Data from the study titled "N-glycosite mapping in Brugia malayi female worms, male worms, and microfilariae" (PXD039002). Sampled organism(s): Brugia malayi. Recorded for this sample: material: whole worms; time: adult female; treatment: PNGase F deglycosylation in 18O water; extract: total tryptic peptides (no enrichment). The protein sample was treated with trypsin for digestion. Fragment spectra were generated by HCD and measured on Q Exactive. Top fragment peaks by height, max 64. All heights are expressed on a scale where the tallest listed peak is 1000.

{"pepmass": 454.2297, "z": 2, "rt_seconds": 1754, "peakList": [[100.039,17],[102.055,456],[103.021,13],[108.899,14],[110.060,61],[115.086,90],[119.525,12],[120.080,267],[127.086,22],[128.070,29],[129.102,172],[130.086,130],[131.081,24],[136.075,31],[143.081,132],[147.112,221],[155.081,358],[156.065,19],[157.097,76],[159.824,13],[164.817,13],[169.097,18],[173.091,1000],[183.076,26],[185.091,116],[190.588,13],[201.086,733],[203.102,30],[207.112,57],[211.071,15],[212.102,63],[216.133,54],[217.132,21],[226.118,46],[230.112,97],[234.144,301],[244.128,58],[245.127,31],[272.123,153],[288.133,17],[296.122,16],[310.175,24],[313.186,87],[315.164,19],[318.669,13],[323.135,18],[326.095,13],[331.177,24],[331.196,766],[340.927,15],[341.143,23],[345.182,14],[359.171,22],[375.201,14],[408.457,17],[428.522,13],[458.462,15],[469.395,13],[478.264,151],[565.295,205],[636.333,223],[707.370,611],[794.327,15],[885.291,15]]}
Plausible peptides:
- AEAASFPSK, probability 0.99
Modified residues: none
Monoisotopic mass: 906.4447 Da
Precursor mass error: +0.2 ppm
Matched intensity: 85%
Backbone bonds with an ion: 7 of 8
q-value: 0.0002
Taxon: Brugia malayi
Neutral mass: 906.445 Da
Order taken from the database: A1-E2
Assignments: 102.06 imm(E) | 115.09 int AA-CO | 120.08 imm(F) | 129.10 y1-H2O | 130.09 y1-NH3 | 143.08 int AA | 147.11 y1 | 157.10 int PS-CO | 173.09 a2 | 183.08 b2-H2O | 185.09 int PS | 201.09 b2 | 212.10 int AAS-H2O | 216.13 y2-H2O | 217.13 int FP-CO | 230.11 int AAS | 234.14 y2 | 244.13 a3 | 245.13 int FP | 272.12 b3 | 313.19 y3-H2O | 318.67 y6++ | 331.20 y3 | 345.18 y7-H2O++ | 478.26 y4 | 565.30 y5 | 636.33 y6 | 707.37 y7